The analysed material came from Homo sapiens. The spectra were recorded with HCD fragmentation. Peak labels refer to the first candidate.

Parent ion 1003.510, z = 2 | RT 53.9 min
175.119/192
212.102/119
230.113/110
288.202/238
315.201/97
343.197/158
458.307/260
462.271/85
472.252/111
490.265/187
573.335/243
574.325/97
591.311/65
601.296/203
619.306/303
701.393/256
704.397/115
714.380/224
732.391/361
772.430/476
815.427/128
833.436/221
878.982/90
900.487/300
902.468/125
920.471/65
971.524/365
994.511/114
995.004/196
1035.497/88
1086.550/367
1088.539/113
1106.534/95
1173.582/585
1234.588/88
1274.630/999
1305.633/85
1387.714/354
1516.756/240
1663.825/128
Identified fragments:
1274.630  y12
1173.582  y11
772.430  y7
1086.550  y10
971.524  y9
732.391  b7
1387.714  y13
619.306  b6
900.487  y8
458.307  y4
701.393  y6
573.335  y5
1516.756  y14
288.202  y2
714.380  b7-H2O
833.436  b8
601.296  b6-H2O
995.004  p-NH3++
175.119  y1
490.265  b5
343.197  b4
1663.825  y15
815.427  b8-H2O
902.468  b9-H2O
212.102  b3-H2O
704.397  a7
994.511  p-H2O++
472.252  b5-H2O
230.113  b3
315.201  a4
1106.534  b11
1234.588  b12
1035.497  b10
1305.633  b13
462.271  a5
920.471  b9
591.311  a6
Suggested sequence: GTALFEITSDAQAQDGIIR
Probability: 0.99
Modified residues: none
Chemical formula: C86H140N24O31
Backbone bonds with an ion: 15 of 18
Source protein: Cadherin-8 (CDH8, P55286)
Observed mass: 2005.005 Da